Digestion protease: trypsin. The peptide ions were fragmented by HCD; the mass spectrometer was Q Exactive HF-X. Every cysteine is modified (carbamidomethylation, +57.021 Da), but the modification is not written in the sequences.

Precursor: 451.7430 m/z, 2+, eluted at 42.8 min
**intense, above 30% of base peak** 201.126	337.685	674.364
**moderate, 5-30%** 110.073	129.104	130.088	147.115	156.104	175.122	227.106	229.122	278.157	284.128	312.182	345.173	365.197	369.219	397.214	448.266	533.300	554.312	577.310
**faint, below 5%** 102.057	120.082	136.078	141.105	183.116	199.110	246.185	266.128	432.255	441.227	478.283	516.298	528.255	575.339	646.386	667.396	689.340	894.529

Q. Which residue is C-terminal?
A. Lysine (K).

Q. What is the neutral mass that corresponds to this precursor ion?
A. 901.471 Da. Working: subtract the proton mass 1.00728 from the m/z, then multiply by 2.

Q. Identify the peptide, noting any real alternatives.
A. DIPEGIMK (confidence 99%)

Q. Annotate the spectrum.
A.
147.115: y1
278.157: y2
448.266: y4
577.310: y5
674.364: y6
337.685: y6^2
229.122: b2
129.104: y1-H2O
130.088: y1-NH3
201.126: a2
199.110: internal-PE-CO
227.106: internal-PE
284.128: internal-PEG
397.214: internal-IPEG
528.255: internal-PEGIM
102.057: E immonium